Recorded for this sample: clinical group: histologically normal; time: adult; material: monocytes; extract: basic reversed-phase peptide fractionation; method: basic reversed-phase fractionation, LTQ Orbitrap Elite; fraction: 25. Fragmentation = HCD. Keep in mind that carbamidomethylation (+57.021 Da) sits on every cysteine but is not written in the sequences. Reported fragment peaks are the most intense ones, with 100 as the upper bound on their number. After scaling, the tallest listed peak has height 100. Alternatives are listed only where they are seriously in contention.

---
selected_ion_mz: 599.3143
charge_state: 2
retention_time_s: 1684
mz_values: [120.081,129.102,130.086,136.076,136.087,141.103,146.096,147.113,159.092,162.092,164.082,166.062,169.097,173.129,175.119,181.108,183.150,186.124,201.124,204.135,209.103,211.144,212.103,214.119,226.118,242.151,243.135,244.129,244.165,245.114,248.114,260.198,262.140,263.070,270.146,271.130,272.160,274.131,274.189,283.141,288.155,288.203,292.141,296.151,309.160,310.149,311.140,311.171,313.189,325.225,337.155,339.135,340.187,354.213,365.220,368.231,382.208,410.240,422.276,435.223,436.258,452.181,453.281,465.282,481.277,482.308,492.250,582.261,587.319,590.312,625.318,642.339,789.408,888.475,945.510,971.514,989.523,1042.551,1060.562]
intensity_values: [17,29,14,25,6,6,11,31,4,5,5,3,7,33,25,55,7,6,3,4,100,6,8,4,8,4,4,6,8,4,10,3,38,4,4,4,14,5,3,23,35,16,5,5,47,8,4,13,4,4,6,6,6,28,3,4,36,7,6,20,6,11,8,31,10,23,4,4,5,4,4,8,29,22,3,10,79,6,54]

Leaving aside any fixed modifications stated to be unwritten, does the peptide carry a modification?
No.

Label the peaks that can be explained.
120.081	imm F
173.129	internal-TV-CO
175.119	y1
181.108	a2
183.150	internal-PL-CO
201.124	internal-TV
209.103	b2
211.144	internal-PL
272.160	internal-ATV
288.203	y2
292.141	b3-H2O
310.149	b3
368.231	y3-NH3
465.282	y4-NH3
482.308	y4
590.312	parent-H2O^2
625.318	y5-NH3
642.339	y5
789.408	y6
888.475	y7
971.514	y8-H2O
989.523	y8
1042.551	y9-H2O
1060.562	y9

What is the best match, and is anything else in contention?
HATVFCPPLR
Est. probability: 0.99